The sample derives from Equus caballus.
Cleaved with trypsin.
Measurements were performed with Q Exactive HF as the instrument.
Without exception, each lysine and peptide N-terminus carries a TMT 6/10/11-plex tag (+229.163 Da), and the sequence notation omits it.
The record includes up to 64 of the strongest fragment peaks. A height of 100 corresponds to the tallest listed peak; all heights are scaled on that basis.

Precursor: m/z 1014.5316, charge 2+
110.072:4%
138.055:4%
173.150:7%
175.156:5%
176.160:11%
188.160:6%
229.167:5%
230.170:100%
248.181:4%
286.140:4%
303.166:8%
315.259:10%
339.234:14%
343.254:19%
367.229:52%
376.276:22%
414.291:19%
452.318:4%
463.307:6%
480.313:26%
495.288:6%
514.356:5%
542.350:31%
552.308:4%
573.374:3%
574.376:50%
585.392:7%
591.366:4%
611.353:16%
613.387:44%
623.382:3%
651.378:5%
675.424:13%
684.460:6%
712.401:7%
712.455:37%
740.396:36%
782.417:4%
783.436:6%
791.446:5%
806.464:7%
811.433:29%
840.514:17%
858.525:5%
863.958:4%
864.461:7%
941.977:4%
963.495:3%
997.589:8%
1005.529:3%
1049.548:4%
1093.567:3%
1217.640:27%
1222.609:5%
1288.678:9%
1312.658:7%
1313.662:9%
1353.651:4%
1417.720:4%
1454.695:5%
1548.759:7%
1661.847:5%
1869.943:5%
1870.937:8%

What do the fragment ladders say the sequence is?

For the precursor at m/z 1014.5316 in charge state 2+, the neutral mass is 2027.049 Da.

y series | from C-terminus | start H2O + H+ (19.018):
y1 376.276: +357.258 = K(+229.16)
y3 574.376: +198.100 = possibly P + T (order not shown)
y4 675.424: +101.048 = T
y5 806.464: +131.040 = M
y7 1049.548: +243.084 = possibly D + Q, or E + N, or G + W (order not shown)
y9 1217.640: +168.092 = possibly A + P (order not shown)
y10 1288.678: +71.038 = A
y11 1417.720: +129.042 = E
y12 1548.759: +131.039 = M
y13 1661.847: +113.088 = L/I
Difference between MH+ and the last y ion: 366.21 = H with the terminal +229.16

For the b series, read from the N-terminus and start from a proton (1.007):
b1 367.229: +366.222 = H with the terminal +229.16
b2 480.313: +113.084 = L/I
b3 611.353: +131.040 = M
b4 740.396: +129.043 = E
b5 811.433: +71.037 = A
b(n) 1093.567: +282.134 = a gap, not read here
b(n) 1222.609: +129.042 = E
b(n) 1353.651: +131.042 = M
b(n) 1454.695: +101.044 = T
Last b ion to whole peptide (MH+, less water): 555.35 = a gap, not read here

Joining the ladders at b 1093.567 and y 1049.548: 114.05 = N

That gives HLMEA[gap 168.092]NEMT[gap 198.100]K; these steps do not settle the rest. I and L are not distinguished.

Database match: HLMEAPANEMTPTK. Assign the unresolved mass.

Gap 168.092 -> PA (168.090)
Gap 198.100 -> PT (198.100)
The peptide's calculated mass is 2027.059 Da.

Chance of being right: 99%
Labelled peaks:
ion	m/z
y(1)	376.276
y(3)	574.376
y(4)	675.424
y(5)	806.464
y(7)	1049.548
y(9)	1217.640
y(10)	1288.678
y(11)	1417.720
y(12)	1548.759
y(13)	1661.847
b(1)	367.229
b(2)	480.313
b(3)	611.353
b(4)	740.396
b(5)	811.433
b(8)	1093.567
b(9)	1222.609
b(10)	1353.651
b(11)	1454.695
a(1)	339.234
a(2)	452.318
a(4)	712.401
a(5)	783.436
precursor-H2O 2+	1005.529
imm H	110.072
tag ion	230.170